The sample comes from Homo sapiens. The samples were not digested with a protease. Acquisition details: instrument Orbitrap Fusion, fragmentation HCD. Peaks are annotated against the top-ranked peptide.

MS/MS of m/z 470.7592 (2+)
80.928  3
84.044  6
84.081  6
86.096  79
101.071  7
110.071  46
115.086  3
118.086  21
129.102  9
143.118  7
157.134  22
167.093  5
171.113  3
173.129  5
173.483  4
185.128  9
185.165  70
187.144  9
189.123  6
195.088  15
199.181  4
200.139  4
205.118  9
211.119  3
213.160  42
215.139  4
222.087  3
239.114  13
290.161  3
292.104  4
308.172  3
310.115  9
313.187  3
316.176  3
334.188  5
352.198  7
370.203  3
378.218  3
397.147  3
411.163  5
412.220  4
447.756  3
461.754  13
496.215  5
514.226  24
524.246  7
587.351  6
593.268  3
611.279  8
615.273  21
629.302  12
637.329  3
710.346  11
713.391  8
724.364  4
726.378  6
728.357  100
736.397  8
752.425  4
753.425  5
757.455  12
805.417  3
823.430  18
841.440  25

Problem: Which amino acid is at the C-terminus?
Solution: V, valine.

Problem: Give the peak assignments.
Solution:
y1: 118.086
y2: 205.118
y5: 514.226
y6: 615.273
y7: 728.357
y8: 841.440
b2: 213.160
b7: 736.397
b8: 823.430
b8^2: 412.220
y5-H2O: 496.215
y7-H2O: 710.346
b8-H2O: 805.417
a2: 185.165
precursor-H2O^2: 461.754
internal-HG-CO: 167.093
internal-LT-CO: 187.144
internal-HG: 195.088
internal-TH-CO: 211.119
internal-LT: 215.139
internal-TH: 239.114
internal-HGD: 310.115
internal-LTH-H2O: 334.188
internal-LTH: 352.198
internal-HGDS: 397.147
internal-THGD: 411.163
imm L/I: 86.096
imm H: 110.071

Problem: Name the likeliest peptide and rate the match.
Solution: VLLTHGDSV
Certainty: 0.99

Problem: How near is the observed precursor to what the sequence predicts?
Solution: Computed m/z 470.7585, giving +1.4 ppm error.

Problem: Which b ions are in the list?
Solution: b2, b7 and b8.

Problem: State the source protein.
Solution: GMP synthase [glutamine-hydrolyzing] (GMPS, P49915), residues 149 to 157.

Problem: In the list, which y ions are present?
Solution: y1, y2, y5, y6, y7 and y8.